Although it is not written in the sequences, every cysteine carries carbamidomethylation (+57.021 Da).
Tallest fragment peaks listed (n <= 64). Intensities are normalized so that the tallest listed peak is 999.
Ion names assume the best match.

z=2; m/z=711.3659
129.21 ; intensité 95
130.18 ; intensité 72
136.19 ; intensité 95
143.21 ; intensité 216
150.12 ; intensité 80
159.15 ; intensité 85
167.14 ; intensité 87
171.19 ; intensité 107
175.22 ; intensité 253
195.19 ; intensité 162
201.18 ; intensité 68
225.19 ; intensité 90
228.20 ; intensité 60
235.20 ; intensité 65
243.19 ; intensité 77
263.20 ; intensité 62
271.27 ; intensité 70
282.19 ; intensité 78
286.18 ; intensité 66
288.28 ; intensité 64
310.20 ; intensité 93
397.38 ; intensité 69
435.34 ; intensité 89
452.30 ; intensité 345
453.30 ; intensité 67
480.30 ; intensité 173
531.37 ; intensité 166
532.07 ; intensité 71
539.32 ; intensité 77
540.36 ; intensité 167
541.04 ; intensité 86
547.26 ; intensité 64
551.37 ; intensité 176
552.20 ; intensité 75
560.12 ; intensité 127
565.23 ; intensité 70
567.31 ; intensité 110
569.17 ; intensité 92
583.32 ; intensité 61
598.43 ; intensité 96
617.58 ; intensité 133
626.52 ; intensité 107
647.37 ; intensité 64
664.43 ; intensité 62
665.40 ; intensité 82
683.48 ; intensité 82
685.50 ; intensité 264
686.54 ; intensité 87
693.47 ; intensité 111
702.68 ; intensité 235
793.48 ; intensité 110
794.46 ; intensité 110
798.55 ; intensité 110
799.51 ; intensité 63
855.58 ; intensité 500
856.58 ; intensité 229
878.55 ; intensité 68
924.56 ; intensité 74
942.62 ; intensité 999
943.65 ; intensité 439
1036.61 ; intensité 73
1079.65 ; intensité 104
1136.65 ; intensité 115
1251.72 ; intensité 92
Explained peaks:
y_1 175.22
y_2 288.28
y_3 435.34
y_4 598.43
y_5 685.50
y_6 798.55
y_7 855.58
y_8 942.62
y_9 1079.65
y_9++ 540.36
y_10 1136.65
y_10++ 569.17
y_11 1251.72
y_11++ 626.52
b_2 171.19
b_3 286.18
b_5 480.30
b_6 567.31
y_2-NH3 271.27
y_8-H2O 924.56
y_9-H2O++ 531.37
y_11-H2O++ 617.58
a_2 143.21
a_5 452.30
a_6 539.32
prec-H2O++ 702.68
imm Y 136.19
y_5 M+1 686.54
y_6 M+1 799.51
y_7 M+1 856.58
y_8 M+1 943.65
Rank 1: GLDGHSGISYFLR (almost certain, 99%)
Mods: none; Intensity explained: 67%; Bonds covered: 11 of 12; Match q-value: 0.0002; Source protein: Uncharacterized protein (Tb11.02.5660, Q384P0); Position in protein: 230-242; Stretches of unproven order: G1-L2

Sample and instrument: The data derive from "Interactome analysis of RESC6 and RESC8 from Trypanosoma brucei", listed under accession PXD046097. The sample was sourced from Trypanosoma brucei. Recorded for this sample: strain: procyclic form 29-13; material: mitochondrial extract; extract: streptavidin pulldown of biotinylated proteins; genotype: RESC8-TurboID, RESC14 RNAi. The peptides result from digestion with trypsin. Fragmentation: HCD; instrument: Orbitrap Fusion Lumos. Fragment masses are of low resolution, good to about 0.5 m/z.